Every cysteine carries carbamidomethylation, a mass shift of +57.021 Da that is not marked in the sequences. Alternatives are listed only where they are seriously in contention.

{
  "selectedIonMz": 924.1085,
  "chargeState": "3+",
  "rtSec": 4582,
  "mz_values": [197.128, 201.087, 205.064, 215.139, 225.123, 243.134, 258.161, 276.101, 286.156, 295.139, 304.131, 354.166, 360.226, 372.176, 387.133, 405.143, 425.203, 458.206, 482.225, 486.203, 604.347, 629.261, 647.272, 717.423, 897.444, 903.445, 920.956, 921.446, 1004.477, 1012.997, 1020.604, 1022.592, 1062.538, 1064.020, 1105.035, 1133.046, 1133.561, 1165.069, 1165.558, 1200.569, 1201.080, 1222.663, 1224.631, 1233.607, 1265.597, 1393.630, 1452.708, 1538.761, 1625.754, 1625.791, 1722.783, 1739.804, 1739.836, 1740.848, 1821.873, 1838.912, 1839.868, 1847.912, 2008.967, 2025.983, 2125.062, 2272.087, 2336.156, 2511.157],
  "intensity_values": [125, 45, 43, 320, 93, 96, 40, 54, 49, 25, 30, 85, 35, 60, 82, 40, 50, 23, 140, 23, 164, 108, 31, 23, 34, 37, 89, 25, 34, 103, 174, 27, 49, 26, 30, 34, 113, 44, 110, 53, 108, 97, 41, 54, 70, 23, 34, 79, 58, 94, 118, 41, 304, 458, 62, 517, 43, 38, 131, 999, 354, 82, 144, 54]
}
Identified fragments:
201.087 int. EA
205.064 int. GM(ox)
215.139 a2
225.123 b2-H2O
243.134 b2
258.161 int. VW-CO
276.101 int. AGM(ox)
286.156 int. VW
304.131 int. GM(ox)V
354.166 b3-H2O
360.226 y4
372.176 b3
405.143 int. EAGM(ox)
425.203 b4-H2O
482.225 b5-H2O
604.347 y6
629.261 b6-H2O
647.272 b6
717.423 y7
1004.477 y18-NH3++
1012.997 y18++
1020.604 y9
1062.538 y19++
1222.663 y11
1538.761 y14
1625.791 y15
1739.836 y16
1740.848 y16 13C
1821.873 y17-NH3
1838.912 y17
2511.157 y23-NH3
Assignment: EIEAGM(ox)VWVNSSNDSDFRIPFGGVK
ID confidence: confident
Measured neutral mass: 2769.304 Da
Order not shown by the fragments: E1-I2, A4-M6, S12-D14, S15-D16, F17-R18, P20-F21, G22-K25

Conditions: The sample comes from Sordaria macrospora. Recorded for this sample: strain: R19027 (wild type); genotype: wild type; genome: PRJNA391581; material: mycelium; time: 7 days; medium: BMM liquid medium; method: trypsin digestion, pH 8. Peptides were generated by digestion with trypsin.